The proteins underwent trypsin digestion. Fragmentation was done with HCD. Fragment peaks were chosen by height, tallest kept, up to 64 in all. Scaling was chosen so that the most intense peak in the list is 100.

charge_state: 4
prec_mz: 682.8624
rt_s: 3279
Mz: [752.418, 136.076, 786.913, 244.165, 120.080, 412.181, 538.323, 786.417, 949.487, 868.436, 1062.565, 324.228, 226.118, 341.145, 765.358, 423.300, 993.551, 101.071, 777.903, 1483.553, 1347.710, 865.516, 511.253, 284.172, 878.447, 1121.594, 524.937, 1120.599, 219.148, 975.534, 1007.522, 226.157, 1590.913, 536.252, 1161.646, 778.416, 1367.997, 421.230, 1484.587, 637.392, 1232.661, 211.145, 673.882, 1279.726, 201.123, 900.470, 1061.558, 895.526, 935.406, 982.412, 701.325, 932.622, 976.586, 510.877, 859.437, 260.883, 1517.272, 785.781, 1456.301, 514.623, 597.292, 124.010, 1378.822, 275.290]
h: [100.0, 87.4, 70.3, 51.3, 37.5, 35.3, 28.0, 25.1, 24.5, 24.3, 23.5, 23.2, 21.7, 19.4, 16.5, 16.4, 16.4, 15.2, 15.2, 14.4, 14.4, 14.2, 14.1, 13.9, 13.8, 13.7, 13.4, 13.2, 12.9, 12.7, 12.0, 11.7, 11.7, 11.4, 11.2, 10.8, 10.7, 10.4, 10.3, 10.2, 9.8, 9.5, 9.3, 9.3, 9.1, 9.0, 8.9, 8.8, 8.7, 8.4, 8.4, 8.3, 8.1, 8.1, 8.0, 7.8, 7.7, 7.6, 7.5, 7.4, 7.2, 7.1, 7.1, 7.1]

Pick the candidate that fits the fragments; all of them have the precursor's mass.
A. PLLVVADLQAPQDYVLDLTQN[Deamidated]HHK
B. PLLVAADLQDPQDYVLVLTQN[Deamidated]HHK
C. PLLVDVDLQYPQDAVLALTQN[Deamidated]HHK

Which one? C, PLLVDVDLQYPQDAVLALTQN[Deamidated]HHK.

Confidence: 90%
Also possible: PLLVDVDLQYPQDAVLALTQ[Deamidated]NHHK, probability 10%
Interpreted peaks (best match): 101.071 [imm(Q)] | 136.076 [imm(Y)] | 211.145 [b2] | 226.118 [internal PQ] | 284.172 [y2] | 324.228 [b3] | 341.145 [internal PQD] | 412.181 [internal PQDA] | 421.230 [y3] | 423.300 [b4] | 511.253 [internal PQDAV] | 524.937 [y14+++] | 536.252 [y4] | 538.323 [b5] | 637.392 [b6] | 752.418 [b7] | 765.358 [y6] | 777.903 [y14-H2O++] | 786.913 [y14++] | 859.437 [y15-H2O++] | 865.516 [b8] | 868.436 [y15++] | 878.447 [y7] | 949.487 [y8] | 975.534 [b9-H2O] | 993.551 [b9] | 1062.565 [y9] | 1161.646 [y10] | 1232.661 [y11] | 1347.710 [y12]